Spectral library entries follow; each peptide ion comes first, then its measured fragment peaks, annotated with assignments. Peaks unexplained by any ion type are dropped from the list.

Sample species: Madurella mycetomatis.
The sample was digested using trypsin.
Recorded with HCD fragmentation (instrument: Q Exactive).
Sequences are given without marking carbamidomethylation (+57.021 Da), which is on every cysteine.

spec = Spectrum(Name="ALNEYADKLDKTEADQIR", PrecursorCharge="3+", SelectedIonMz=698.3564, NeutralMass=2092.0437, ions={157.1335: (999, "a2"), 175.1188: (365, "y1"), 185.1284: (332, "b2"), 216.0978: (237, "internal NE-CO"), 226.0827: (221, "internal NE-H2O"), 228.1338: (134, "internal LN"), 244.0925: (435, "internal NE"), 244.1289: (294, "internal DK"), 288.2026: (97, "y2"), 299.1717: (119, "b3"), 357.2141: (104, "internal DKL"), 407.1564: (221, "internal NEY"), 416.2620: (780, "y3"), 531.2864: (216, "y4"), 602.3265: (549, "y5"), 731.3671: (591, "y6"), 832.4158: (904, "y7"), 960.5118: (635, "y8"), 1058.5135: (97, "y9-NH3"), 1075.5360: (675, "y9"), 1188.6222: (584, "y10"), 1316.7230: (161, "y11"), 1431.7358: (132, "y12"), 1502.7703: (91, "y13"), 1503.7782: (124, "y13 iso1")})
Probability: 99%

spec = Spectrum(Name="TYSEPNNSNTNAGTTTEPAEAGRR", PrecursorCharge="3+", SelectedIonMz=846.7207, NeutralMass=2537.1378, ions={175.1191: (114, "y1"), 212.1026: (105, "internal PN"), 217.0818: (47, "internal SE"), 237.1231: (999, "a2"), 265.1180: (270, "b2"), 326.1455: (96, "internal PNN"), 334.1395: (210, "b3-H2O"), 352.1497: (92, "b3"), 378.7096: (155, "y7++"), 413.1779: (49, "internal PNNS"), 442.2535: (51, "y4-NH3"), 459.2793: (100, "y4"), 623.3125: (97, "y12++"), 658.8315: (64, "y13++"), 659.3292: (68, "y13++ iso1"), 715.8515: (69, "y14++"), 739.3841: (198, "y7-NH3"), 756.4095: (193, "y7"), 766.3726: (90, "y15++"), 823.3962: (101, "y16++"), 866.9103: (165, "y17++"), 915.4272: (77, "y18-NH3++"), 923.9319: (147, "y18++"), 972.4451: (78, "y19-NH3++"), 980.9569: (147, "y19++"), 1020.4764: (60, "y20-H2O++"), 1020.9717: (213, "y20-NH3++"), 1029.4852: (698, "y20++"), 1128.5212: (47, "y22-H2O++"), 1129.0168: (93, "y22-NH3++"), 1137.5212: (247, "y22++"), 1228.5957: (59, "y12-NH3")})
Probability: 99%

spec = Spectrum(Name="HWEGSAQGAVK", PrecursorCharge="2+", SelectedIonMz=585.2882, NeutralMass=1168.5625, ions={147.1127: (474, "y1"), 159.0917: (428, "imm. W"), 200.1030: (107, "internal AQ"), 246.1800: (261, "y2"), 257.1239: (141, "internal AQG"), 296.1506: (999, "a2"), 316.1283: (99, "internal WE"), 317.2173: (95, "y3"), 324.1452: (756, "b2"), 344.1565: (174, "internal GSAQ"), 374.2395: (377, "y4"), 427.1836: (153, "b8++"), 435.1771: (230, "b3-H2O"), 485.2728: (120, "y5-NH3"), 502.2982: (115, "y5"), 573.3372: (117, "y6"), 579.2273: (157, "b5-H2O"), 597.2385: (123, "b5"), 650.2701: (142, "b6-H2O"), 668.2725: (221, "b6"), 717.3915: (320, "y8"), 828.4236: (160, "y9-H2O"), 846.4310: (397, "y9"), 853.3588: (336, "b8"), 896.3979: (180, "a9"), 924.4045: (230, "b9"), 1032.5083: (286, "y10")})
Probability: 99%

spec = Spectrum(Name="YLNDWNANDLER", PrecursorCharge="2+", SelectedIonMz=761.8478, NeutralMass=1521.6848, ions={159.0915: (264, "imm. W"), 175.1190: (563, "y1"), 186.0878: (151, "internal NA"), 201.1231: (148, "internal DL-CO"), 229.1173: (125, "internal DL"), 230.0780: (261, "internal ND"), 249.1593: (999, "a2"), 277.1543: (171, "b2"), 343.1599: (139, "internal LND"), 417.2465: (450, "y3"), 629.2819: (191, "y5-NH3"), 646.3140: (261, "y5"), 717.3525: (459, "y6"), 814.3789: (184, "y7-NH3"), 831.3948: (783, "y7"), 1017.4846: (748, "y8"), 1132.4963: (309, "y9"), 1246.5494: (457, "y10")})
Probability: 99%

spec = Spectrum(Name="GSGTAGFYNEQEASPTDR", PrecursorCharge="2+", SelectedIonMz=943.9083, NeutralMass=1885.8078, ions={175.1189: (440, "y1"), 273.1191: (108, "y2-NH3"), 276.1331: (108, "internal AGF"), 285.1184: (154, "b4-H2O"), 356.1553: (210, "b5-H2O"), 413.1735: (124, "b6-H2O"), 488.2477: (640, "y4"), 560.2422: (179, "b7-H2O"), 575.2792: (501, "y5"), 646.3148: (536, "y6"), 775.3596: (438, "y7"), 886.3953: (200, "y8-NH3"), 903.4174: (411, "y8"), 1032.4668: (264, "y9"), 1146.5035: (624, "y10"), 1309.5753: (999, "y11"), 1456.6469: (280, "y12"), 1513.6427: (684, "y13"), 1514.6516: (708, "y13 iso1")})
Probability: 99%